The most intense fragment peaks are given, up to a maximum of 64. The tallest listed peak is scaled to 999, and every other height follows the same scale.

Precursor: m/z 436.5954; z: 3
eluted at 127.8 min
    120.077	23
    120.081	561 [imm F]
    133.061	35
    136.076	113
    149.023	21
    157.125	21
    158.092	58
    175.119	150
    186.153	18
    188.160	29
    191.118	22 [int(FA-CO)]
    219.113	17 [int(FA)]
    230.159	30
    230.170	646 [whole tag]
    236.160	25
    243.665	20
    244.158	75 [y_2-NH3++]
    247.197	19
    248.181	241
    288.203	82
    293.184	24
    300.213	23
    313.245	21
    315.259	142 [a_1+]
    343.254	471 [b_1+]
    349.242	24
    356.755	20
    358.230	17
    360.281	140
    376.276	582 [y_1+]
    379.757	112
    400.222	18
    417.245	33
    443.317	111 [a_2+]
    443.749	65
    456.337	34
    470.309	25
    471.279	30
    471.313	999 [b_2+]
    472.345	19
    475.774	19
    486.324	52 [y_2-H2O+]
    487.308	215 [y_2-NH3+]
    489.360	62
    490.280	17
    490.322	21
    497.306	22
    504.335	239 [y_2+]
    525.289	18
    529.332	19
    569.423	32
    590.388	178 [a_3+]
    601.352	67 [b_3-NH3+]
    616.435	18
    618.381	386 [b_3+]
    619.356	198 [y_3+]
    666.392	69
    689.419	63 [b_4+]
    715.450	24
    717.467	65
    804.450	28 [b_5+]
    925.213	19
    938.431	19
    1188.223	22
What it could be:
1) (tmt)-IQFADQK(tmt), 0.99
PTMs: a TMT 6/10/11-plex tag on the N-terminus and a TMT 6/10/11-plex tag on K7
Chemical formula: C54[13C]8H100N12[15N]2O16
Calculated mass: 1306.7651 Da
Precursor mass error: -0.5 ppm
Source protein: Adenosylhomocysteinase 3 (AHCYL2, Q96HN2)
Protein's organism: Homo sapiens
Measured neutral mass: 1306.764 Da
Residues whose order the peaks leave open: none

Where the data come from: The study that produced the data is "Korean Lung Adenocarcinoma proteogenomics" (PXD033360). Sample organism: Homo sapiens. Sample details: material: lung tissue; clinical group: never-smoker lung adenocarcinoma without EGFR or ALK alteration; extract: tryptic peptides, high-pH reversed-phase fraction, global proteome; fraction: 9. Proteins were subjected to digestion with trypsin. For these measurements the instrument was Q Exactive and fragmentation was done by HCD.